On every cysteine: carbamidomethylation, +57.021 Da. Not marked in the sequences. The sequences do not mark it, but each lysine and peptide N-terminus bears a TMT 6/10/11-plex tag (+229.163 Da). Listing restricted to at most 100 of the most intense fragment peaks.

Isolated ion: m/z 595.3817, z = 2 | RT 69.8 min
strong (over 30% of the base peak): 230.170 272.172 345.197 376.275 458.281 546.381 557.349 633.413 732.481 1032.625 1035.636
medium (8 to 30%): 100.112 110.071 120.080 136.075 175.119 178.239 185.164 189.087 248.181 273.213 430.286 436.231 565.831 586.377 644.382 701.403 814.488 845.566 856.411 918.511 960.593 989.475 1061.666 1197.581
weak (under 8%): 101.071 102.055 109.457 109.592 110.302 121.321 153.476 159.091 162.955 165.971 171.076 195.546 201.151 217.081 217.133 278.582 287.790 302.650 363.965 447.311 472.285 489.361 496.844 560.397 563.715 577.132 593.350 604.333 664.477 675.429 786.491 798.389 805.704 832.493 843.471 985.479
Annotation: y1 (376.275); y2 (489.361); y3 (546.381); y4 (633.413); y5 (732.481); y6 (845.566); b1 (345.197); b2 (458.281); b3 (557.349); b4 (644.382); b5 (701.403); b6 (814.488); a2 (430.286); a6 (786.491); prec-H2O 2+ (586.377); intact tag (230.170)
Best candidate: DIVSGLK (near certain, 99%)
Molecular formula: C48[13C]8H98N10[15N]2O15
Monoisotopic mass: 1188.7484 Da
Mass error: +0.4 ppm
Backbone bonds with an ion: 6 of 6
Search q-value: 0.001
Source protein: Rho GDP dissociation inhibitor beta (ARHGDIB, A0ABI7ZW65)
Location: 156-162
Species: Felis catus
Measured neutral mass: 1188.749 Da
Order not fixed by the main ion series: none

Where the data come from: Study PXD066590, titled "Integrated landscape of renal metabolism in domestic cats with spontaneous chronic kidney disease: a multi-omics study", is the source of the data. Origin (species): Felis catus. Enzyme used for proteolysis: trypsin. Instrument for these spectra: Orbitrap Fusion Lumos.